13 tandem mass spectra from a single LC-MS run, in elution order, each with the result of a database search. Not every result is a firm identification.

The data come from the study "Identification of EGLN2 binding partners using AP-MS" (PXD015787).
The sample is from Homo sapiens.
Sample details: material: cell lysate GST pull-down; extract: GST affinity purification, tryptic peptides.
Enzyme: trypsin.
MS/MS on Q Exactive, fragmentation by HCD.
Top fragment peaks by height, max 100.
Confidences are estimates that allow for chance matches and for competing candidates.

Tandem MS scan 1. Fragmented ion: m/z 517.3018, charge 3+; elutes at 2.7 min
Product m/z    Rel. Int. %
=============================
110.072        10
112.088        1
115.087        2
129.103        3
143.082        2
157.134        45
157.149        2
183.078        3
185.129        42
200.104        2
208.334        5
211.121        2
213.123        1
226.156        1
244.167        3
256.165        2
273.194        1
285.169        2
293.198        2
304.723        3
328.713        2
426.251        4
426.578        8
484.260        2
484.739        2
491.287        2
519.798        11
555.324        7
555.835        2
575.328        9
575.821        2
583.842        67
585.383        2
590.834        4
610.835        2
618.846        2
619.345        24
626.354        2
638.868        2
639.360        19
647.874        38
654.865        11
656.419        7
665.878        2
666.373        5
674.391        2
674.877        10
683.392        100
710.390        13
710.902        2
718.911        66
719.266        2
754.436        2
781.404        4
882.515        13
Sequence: LAAQGARPEAPK(+57.02)RK
How sure: 70%
Assigned peaks:
- 112.088: Imm-R-17
- 115.087: int AA-28
- 129.103: y1-18
- 143.082: int AA
- 157.134: a2
- 185.129: b2
- 200.104: int AQ
- 256.165: b3
- 285.169: int GAR
- 293.198: y4^2
- 328.713: y5^2
- 555.324: y9^2
- 575.328: y10-17^2
- 583.842: y10^2
- 585.383: y4
- 638.868: y11-18^2
- 639.360: y11-17^2
- 647.874: y11^2
- 656.419: y5
- 674.391: y12-18^2
- 674.877: y12-17^2
- 683.392: y12^2
- 710.390: y13-17^2
- 718.911: y13^2
- 882.515: y7

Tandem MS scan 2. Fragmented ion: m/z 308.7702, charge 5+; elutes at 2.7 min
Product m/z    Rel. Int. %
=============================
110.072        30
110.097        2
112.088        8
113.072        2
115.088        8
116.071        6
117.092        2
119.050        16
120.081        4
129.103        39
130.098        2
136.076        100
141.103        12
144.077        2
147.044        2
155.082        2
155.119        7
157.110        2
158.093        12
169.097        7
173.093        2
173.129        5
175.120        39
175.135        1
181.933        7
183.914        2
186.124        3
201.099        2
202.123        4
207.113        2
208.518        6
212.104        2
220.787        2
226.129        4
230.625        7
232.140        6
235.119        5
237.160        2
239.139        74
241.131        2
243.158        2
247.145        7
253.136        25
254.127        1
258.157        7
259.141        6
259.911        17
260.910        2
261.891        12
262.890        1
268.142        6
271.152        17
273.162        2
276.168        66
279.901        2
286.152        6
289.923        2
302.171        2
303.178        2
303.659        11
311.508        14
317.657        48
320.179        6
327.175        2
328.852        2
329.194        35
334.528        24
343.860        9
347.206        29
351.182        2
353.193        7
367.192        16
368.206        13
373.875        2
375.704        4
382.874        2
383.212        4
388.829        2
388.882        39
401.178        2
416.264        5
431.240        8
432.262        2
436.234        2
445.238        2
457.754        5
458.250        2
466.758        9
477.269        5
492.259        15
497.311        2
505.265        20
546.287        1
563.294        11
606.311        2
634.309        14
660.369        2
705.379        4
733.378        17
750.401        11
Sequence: RNPHEVKPAYATR with an M+1 precursor
How sure: 99%
Assigned peaks:
- 110.072: Imm-H
- 112.088: Imm-R-17
- 136.076: Imm-Y
- 141.103: int PA-28
- 155.082: int AT-18
- 157.110: y1-18
- 158.093: y1-17
- 169.097: int PA
- 173.093: int AT
- 175.120: y1
- 212.104: int NP
- 235.119: int PH
- 243.158: a2
- 253.136: b4^2
- 254.127: b2-17
- 258.157: y2-18
- 259.141: y2-17
- 271.152: b2
- 276.168: y2
- 317.657: b5^2
- 320.179: b8^3
- 329.194: y3-18
- 343.860: b9^3
- 347.206: y3
- 351.182: b3-17
- 367.192: b6^2
- 368.206: b3
- 431.240: b7^2
- 477.269: a4
- 492.259: y4-18
- 505.265: b4
- 563.294: y5-18
- 606.311: a5
- 634.309: b5
- 705.379: a6
- 733.378: b6

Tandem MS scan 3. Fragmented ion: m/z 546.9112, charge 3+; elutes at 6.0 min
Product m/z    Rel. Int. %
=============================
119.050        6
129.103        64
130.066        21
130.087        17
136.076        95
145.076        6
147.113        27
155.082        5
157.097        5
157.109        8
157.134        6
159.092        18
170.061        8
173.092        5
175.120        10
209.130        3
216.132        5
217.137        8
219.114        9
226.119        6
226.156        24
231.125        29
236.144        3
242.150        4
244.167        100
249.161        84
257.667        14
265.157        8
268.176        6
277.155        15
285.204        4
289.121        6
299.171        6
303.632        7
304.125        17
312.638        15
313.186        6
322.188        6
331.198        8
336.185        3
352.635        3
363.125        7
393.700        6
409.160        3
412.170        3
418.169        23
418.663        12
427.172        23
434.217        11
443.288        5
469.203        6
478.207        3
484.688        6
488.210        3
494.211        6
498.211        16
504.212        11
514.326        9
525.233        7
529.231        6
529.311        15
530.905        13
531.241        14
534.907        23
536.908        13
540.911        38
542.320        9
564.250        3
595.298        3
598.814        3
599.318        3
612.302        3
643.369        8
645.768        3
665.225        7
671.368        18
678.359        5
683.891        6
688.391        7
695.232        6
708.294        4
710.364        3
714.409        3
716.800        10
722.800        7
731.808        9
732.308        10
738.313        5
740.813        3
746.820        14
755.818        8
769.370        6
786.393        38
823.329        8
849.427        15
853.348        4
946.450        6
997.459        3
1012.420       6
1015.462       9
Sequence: no reliable match

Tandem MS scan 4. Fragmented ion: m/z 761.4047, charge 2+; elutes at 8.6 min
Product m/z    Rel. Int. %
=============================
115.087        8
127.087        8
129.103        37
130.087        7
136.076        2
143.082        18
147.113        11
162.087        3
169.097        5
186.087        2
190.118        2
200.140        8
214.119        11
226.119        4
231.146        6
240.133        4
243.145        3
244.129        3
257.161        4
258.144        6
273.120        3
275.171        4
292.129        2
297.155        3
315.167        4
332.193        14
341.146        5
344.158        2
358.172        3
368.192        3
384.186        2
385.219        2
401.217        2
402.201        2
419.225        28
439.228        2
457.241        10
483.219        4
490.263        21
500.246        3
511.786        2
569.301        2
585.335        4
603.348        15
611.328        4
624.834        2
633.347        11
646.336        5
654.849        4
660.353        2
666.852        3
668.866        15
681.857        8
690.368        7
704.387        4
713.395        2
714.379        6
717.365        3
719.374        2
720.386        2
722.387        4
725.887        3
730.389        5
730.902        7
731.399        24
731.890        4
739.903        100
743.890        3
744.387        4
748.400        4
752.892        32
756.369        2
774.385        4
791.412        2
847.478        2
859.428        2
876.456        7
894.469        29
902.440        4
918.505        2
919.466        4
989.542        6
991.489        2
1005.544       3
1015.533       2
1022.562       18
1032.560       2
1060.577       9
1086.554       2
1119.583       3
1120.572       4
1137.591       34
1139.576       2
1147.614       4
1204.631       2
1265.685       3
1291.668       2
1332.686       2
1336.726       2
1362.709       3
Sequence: AAAK(+43.01)DKYQLASGQK
How sure: 90%
Assigned peaks:
- 115.087: a2
- 129.103: y1-18
- 130.087: y1-17
- 136.076: Imm-Y
- 143.082: b2
- 147.113: y1
- 186.087: int GQ
- 214.119: b3
- 243.145: int AK(+43.01)
- 244.129: int DK
- 257.161: y2-18
- 258.144: y2-17
- 273.120: int SGQ
- 275.171: y2
- 292.129: int YQ
- 315.167: y3-17
- 332.193: y3
- 344.158: int ASGQ
- 358.172: int AK(+43.01)D
- 368.192: b4-17
- 385.219: b4
- 401.217: y4-18
- 402.201: y4-17
- 419.225: y4
- 439.228: y8-17^2
- 483.219: b5-17
- 490.263: y5
- 500.246: b5
- 511.786: y9^2
- 569.301: y10^2
- 585.335: y6-18
- 603.348: y6
- 646.336: y11-17^2
- 654.849: y11^2
- 681.857: y12-17^2
- 690.368: y12^2
- 713.395: y7-18
- 714.379: y7-17
- 725.887: y13^2
- 731.399: y7
- 752.892: precursor-17^2
- 774.385: b7-17
- 791.412: b7
- 876.456: y8-18
- 894.469: y8
- 902.440: b8-17
- 919.466: b8
- 1005.544: y9-17
- 1022.562: y9
- 1086.554: b10-17
- 1119.583: y10-18
- 1120.572: y10-17
- 1137.591: y10
- 1291.668: y11-17
- 1362.709: y12-17

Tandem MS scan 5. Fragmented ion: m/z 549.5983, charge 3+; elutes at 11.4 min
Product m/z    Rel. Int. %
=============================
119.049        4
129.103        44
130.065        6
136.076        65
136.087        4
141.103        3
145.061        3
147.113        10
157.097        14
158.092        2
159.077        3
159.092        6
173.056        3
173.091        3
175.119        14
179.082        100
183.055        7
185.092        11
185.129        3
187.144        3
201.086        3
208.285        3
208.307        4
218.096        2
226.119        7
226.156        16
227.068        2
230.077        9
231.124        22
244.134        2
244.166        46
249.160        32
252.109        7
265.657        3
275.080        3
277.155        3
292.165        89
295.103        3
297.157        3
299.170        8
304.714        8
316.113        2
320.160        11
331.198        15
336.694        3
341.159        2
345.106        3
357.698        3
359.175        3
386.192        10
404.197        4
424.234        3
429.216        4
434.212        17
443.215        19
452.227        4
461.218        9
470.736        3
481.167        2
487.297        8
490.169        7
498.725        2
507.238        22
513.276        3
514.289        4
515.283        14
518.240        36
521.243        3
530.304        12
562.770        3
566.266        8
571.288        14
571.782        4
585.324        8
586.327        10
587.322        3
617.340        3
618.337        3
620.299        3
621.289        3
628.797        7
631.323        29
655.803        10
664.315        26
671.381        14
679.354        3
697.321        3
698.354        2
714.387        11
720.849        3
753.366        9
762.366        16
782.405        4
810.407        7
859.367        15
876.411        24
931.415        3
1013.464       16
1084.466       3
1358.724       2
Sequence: (+43.01)-YIADKHNMLGGC(+57.02)PK
How sure: 90%
Assigned peaks:
- 129.103: y1-18
- 136.076: Imm-Y
- 147.113: y1
- 179.082: a1
- 185.129: int IA
- 226.156: y2-18
- 244.166: y2
- 252.109: int HN
- 275.080: int GGC(+57.02)
- 292.165: a2
- 320.160: b2
- 359.175: int NML
- 386.192: b6^2
- 404.197: y3
- 434.212: b7-18^2
- 443.215: b7^2
- 452.227: int ADKH
- 461.218: y4
- 498.725: y9-17^2
- 507.238: y9^2
- 518.240: y5
- 562.770: y10-17^2
- 571.288: y10^2
- 628.797: y11^2
- 631.323: y6
- 655.803: y12-17^2
- 664.315: y12^2
- 753.366: b6-18
- 762.366: y7
- 876.411: y8
- 1013.464: y9

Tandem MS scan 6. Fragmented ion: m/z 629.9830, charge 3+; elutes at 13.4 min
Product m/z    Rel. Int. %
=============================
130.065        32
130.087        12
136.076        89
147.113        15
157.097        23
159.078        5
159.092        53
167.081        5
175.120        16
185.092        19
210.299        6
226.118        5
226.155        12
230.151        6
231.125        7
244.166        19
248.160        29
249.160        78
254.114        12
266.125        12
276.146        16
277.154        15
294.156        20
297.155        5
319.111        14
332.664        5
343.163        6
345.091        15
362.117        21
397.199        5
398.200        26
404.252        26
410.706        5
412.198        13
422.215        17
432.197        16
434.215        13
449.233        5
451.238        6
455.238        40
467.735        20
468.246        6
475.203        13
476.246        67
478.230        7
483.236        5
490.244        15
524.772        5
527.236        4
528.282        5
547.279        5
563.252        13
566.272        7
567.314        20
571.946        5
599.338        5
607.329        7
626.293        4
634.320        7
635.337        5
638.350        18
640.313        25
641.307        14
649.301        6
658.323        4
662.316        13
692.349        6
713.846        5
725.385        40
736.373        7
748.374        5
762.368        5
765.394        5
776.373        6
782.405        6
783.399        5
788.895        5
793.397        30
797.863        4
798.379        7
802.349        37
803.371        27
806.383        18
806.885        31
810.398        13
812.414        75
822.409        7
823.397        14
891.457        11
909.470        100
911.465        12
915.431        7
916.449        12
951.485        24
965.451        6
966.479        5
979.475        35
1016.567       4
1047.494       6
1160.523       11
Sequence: GVHQK(+57.02)EGWPSSAYGVTK
How sure: 85%
Assigned peaks:
- 130.087: y1-17
- 136.076: Imm-Y
- 147.113: y1
- 157.097: b2
- 159.078: int SA
- 159.092: Imm-W
- 167.081: int PS-18
- 185.092: int PS
- 230.151: y2-18
- 248.160: y2
- 266.125: int HQ
- 276.146: b3-18
- 294.156: b3
- 343.163: int PSSA
- 397.199: b7^2
- 398.200: y8-17^2
- 404.252: y4
- 422.215: b4
- 451.238: int HQK(+57.02)
- 455.238: y9^2
- 490.244: b8^2
- 567.314: y5
- 607.329: b5
- 638.350: y6
- 641.307: y12^2
- 725.385: y7
- 736.373: b6
- 776.373: b7-17
- 788.895: y14-18^2
- 793.397: b7
- 812.414: y8
- 891.457: y9-18
- 909.470: y9
- 951.485: a8
- 979.475: b8

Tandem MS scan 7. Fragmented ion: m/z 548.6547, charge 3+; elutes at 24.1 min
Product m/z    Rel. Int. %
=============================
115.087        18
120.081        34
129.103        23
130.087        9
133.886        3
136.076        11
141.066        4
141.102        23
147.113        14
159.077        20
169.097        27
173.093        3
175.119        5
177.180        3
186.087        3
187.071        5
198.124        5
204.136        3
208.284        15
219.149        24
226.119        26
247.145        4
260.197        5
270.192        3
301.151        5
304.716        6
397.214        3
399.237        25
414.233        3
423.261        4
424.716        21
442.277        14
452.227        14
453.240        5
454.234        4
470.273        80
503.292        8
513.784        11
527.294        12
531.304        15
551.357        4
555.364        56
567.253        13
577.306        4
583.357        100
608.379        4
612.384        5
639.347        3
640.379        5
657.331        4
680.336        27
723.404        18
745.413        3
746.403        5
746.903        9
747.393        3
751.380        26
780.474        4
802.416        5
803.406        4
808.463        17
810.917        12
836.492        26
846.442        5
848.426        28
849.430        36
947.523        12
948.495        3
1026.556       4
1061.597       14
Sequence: RIEAIPQIDK(+57.02)YLK
How sure: 60%
Other contenders: RIEAIPQID(+57.02)KYLK (confidence 15%)
Localization is not certain.
Assigned peaks under the best match:
- 129.103: y1-18
- 130.087: y1-17
- 136.076: Imm-Y
- 147.113: y1
- 260.197: y2
- 270.192: b2
- 399.237: b3
- 414.233: int IDK(+57.02)
- 423.261: y3
- 442.277: a4
- 453.240: b4-17
- 454.234: int PQID
- 470.273: b4
- 531.304: y8^2
- 555.364: a5
- 583.357: b5
- 608.379: y4
- 639.347: int PQIDK(+57.02)
- 723.404: y5
- 780.474: a7
- 802.416: int PQIDK(+57.02)Y
- 808.463: b7
- 836.492: y6
- 947.523: y7-17
- 1061.597: y8

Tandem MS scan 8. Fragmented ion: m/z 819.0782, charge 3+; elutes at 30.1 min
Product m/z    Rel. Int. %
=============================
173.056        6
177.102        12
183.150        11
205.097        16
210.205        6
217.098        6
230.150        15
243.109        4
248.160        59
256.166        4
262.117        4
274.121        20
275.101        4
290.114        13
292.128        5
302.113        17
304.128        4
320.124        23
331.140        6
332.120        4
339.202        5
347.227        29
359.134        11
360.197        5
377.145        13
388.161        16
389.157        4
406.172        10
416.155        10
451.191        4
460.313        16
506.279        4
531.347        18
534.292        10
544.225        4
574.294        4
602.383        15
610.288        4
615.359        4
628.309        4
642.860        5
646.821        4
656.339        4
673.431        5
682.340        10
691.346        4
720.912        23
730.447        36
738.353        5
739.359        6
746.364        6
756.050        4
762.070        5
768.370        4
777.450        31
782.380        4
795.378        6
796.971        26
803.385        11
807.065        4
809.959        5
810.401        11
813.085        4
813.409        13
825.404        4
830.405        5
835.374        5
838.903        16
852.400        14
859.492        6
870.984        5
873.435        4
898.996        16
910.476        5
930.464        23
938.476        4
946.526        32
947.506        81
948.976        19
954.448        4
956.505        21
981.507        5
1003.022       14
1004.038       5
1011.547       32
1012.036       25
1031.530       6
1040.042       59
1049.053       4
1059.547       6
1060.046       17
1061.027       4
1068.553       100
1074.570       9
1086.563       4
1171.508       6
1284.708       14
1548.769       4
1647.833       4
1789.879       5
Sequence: DGFGGQD(-18.01)GGELRPLQSEGAAALVTK
How sure: 90%
Assigned peaks:
- 173.056: b2
- 177.102: int GF-28
- 205.097: int GF
- 230.150: y2-18
- 243.109: int GGQ
- 248.160: y2
- 256.166: int AAL
- 262.117: int GFG
- 292.128: a3
- 302.113: b3-18
- 320.124: b3
- 339.202: int PLQ
- 347.227: y3
- 359.134: b4-18
- 377.145: b4
- 416.155: b5-18
- 460.313: y4
- 531.347: y5
- 544.225: b6-18
- 602.383: y6
- 642.860: y13^2
- 673.431: y7
- 720.912: y14^2
- 730.447: y8
- 746.364: b15-18^2
- 777.450: y15^2
- 813.085: precursor-18^3
- 813.409: precursor-17^3
- 859.492: y9
- 898.996: y18^2
- 946.526: y10
- 947.506: y19^2
- 1003.022: y20-17^2
- 1011.547: y20^2
- 1031.530: y21-17^2
- 1040.042: y21^2
- 1059.547: y22-18^2
- 1060.046: y22-17^2
- 1068.553: y22^2
- 1074.570: y11
- 1171.508: b12
- 1284.708: y13

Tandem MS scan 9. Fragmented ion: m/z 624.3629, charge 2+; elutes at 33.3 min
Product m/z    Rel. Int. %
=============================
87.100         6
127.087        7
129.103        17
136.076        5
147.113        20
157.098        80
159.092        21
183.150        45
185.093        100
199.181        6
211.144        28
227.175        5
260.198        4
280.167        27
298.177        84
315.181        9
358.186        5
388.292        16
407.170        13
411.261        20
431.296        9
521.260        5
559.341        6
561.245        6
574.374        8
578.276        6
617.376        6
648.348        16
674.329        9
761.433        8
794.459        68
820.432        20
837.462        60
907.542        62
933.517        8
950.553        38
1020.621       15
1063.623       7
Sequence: SPILGYWK(+43.01)IK
How sure: 80%
Assigned peaks:
- 129.103: y1-18
- 136.076: Imm-Y
- 147.113: y1
- 157.098: a2
- 159.092: Imm-W
- 183.150: int PI-28
- 185.093: b2
- 199.181: int IL-28
- 211.144: int PI
- 227.175: int IL
- 260.198: y2
- 280.167: b3-18
- 298.177: b3
- 358.186: int WK(+43.01)
- 407.170: int GYW
- 411.261: b4
- 431.296: y3
- 578.276: int GYWK(+43.01)
- 617.376: y4
- 820.432: y6-17
- 837.462: y6
- 933.517: y7-17
- 950.553: y7
- 1063.623: y8

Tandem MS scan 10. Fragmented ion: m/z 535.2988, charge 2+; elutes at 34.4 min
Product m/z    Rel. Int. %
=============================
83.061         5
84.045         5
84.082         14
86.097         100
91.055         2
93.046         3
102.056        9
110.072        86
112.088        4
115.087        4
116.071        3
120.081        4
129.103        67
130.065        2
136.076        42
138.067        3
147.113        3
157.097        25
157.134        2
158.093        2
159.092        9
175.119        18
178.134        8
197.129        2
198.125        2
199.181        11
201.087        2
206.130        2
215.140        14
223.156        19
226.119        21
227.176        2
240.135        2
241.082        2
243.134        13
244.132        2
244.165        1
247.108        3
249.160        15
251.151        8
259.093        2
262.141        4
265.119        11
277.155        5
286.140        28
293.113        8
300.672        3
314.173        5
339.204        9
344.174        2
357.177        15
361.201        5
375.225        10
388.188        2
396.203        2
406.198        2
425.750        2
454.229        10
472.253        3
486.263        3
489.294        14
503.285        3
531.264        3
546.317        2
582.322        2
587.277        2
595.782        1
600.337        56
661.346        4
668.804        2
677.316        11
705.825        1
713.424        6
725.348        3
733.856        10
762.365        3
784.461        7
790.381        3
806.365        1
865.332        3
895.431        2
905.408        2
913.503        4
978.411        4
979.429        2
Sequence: (+43.01)-IEAIPQIDK
How sure: 90%
Assigned peaks:
- 84.045: Imm-E-18
- 84.082: Imm-K-17
- 86.097: Imm-L/I
- 102.056: Imm-E
- 129.103: a1
- 147.113: y1
- 157.097: b1
- 198.125: int PQ-28
- 201.087: int EA
- 226.119: int PQ
- 244.132: y2-18
- 262.141: y2
- 286.140: b2
- 300.672: y5^2
- 314.173: int EAI
- 339.204: int IPQ
- 357.177: b3
- 375.225: y3
- 454.229: int PQID
- 486.263: y4-17
- 503.285: y4
- 582.322: y5-18
- 600.337: y5
- 713.424: y6
- 784.461: y7
- 913.503: y8

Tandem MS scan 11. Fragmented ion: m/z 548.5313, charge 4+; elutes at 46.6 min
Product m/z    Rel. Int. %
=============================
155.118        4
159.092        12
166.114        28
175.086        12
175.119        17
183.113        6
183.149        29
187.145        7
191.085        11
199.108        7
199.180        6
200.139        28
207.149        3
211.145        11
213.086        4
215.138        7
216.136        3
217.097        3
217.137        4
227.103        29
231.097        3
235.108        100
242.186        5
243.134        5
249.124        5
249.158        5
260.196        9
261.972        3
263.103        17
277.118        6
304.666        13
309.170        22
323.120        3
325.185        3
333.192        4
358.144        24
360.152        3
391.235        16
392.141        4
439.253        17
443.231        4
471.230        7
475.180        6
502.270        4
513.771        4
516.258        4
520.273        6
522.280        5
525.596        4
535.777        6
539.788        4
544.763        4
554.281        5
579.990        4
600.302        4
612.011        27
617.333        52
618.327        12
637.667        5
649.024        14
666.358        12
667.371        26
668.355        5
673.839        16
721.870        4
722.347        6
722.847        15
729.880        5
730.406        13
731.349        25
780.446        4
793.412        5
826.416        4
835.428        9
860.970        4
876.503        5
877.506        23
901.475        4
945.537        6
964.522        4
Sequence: DFETLKVDFLSKLPEMLK and a calcium ion in place of two protons (+37.947 Da), position not fixed by the fragments
How sure: 90%
Assigned peaks:
- 235.108: a2
- 242.186: y2-18
- 260.196: y2
- 263.103: b2
- 309.170: y5^2
- 358.144: int PEM
- 391.235: y3
- 392.141: b3
- 475.180: b4-18
- 502.270: y4-18
- 520.273: y4
- 525.596: b13^3
- 600.302: y5-17
- 617.333: y5
- 722.347: b12-18^2
- 722.847: b12-17^2
- 730.406: y6
- 731.349: b12^2
- 793.412: y13^2
- 945.537: y8

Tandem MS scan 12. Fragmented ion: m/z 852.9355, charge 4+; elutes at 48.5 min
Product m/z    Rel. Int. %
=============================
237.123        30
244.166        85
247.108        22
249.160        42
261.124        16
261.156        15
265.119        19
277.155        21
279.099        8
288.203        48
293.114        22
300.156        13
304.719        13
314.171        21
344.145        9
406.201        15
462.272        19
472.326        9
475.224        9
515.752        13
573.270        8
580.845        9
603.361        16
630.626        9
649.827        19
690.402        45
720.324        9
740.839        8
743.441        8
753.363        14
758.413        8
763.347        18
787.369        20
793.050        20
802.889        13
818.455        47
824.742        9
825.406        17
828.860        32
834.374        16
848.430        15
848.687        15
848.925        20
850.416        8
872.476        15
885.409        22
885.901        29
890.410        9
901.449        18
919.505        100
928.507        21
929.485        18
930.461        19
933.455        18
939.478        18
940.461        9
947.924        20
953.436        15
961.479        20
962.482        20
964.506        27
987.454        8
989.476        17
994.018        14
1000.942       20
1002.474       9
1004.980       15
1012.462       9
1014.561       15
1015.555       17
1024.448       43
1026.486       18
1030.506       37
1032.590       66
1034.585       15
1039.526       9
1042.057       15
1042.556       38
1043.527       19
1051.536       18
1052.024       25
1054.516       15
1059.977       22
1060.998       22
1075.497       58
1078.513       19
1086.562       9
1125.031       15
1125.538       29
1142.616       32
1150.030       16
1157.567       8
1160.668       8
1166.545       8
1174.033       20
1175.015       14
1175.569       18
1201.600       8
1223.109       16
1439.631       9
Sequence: KFELGLEFPNLPYYIDGDVKLTQSMAIIR, carrying a calcium ion in place of two protons (+37.947 Da) at an undetermined site
How sure: 40%
Assigned peaks:
- 288.203: y2
- 300.156: int ELG
- 472.326: y4
- 580.845: y10^2
- 603.361: y5
- 690.402: y6
- 793.050: b20^3
- 818.455: y7
- 848.430: precursor-18^4
- 848.687: precursor-17^4
- 919.505: y8
- 964.506: b8
- 989.476: b16^2
- 1014.561: y9-18
- 1015.555: y9-17
- 1032.590: y9
- 1052.024: y18-18^2
- 1075.497: b18^2
- 1125.031: b19^2
- 1125.538: b19^2 isotope
- 1160.668: y10
- 1223.109: y21^2

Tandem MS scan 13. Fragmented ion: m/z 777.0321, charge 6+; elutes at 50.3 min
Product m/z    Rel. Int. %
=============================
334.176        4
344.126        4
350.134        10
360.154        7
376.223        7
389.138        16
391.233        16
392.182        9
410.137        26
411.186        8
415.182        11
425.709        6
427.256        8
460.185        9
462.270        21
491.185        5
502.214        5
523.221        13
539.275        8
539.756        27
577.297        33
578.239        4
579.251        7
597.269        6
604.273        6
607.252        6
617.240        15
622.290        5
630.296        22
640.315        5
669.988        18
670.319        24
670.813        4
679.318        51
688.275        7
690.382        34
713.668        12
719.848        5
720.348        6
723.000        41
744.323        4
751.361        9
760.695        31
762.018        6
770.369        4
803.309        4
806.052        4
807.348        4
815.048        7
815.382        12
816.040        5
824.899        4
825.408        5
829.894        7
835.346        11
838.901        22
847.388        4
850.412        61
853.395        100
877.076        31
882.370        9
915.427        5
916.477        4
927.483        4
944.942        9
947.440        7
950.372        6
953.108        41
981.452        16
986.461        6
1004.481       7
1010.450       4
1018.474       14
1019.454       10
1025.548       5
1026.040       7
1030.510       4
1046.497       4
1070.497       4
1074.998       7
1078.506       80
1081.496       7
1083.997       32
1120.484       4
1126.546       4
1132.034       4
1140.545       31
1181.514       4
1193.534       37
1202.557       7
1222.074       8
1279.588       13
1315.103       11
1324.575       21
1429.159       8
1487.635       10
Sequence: LC(+57.02)HKTYLNGDHVTHPDFMLYDALDVVLYMDPMC(+57.02)LDAFPK with an M+2 precursor
How sure: 99%
Assigned peaks:
- 344.126: int MDP
- 350.134: int YDA
- 360.154: int PDF
- 376.223: int VLY
- 391.233: y3
- 392.182: int LYD
- 410.137: int YMD
- 415.182: int DALD
- 425.709: y7^2
- 427.256: int LDVV
- 460.185: int C(+57.02)LDA
- 462.270: y4
- 502.214: int PMC(+57.02)L
- 523.221: int MLYD
- 539.275: b4
- 539.756: y9^2
- 577.297: y5
- 597.269: y10^2
- 617.240: int PMC(+57.02)LD
- 630.296: b16^3
- 670.319: b11^2
- 679.318: b17^3
- 688.275: int PMC(+57.02)LDA
- 690.382: y6
- 719.848: b12^2
- 720.348: b12^2 isotope
- 723.000: b18^3
- 744.323: y12^2
- 760.695: b19^3
- 770.369: b13^2
- 815.048: b20^3
- 815.382: b20^3 isotope
- 829.894: b14-18^2
- 838.901: b14^2
- 850.412: y7
- 853.395: b21^3
- 877.076: b22^3
- 916.477: b7
- 944.942: b16^2
- 953.108: b24^3
- 981.452: y8
- 1018.474: b17^2
- 1030.510: b8
- 1074.998: b18-18^2
- 1078.506: y9
- 1083.997: b18^2
- 1132.034: b19-17^2
- 1140.545: b19^2
- 1193.534: y10
- 1202.557: b10
- 1222.074: b20^2
- 1279.588: b21^2
- 1315.103: b22^2
- 1324.575: y11
- 1429.159: b24^2
- 1487.635: y12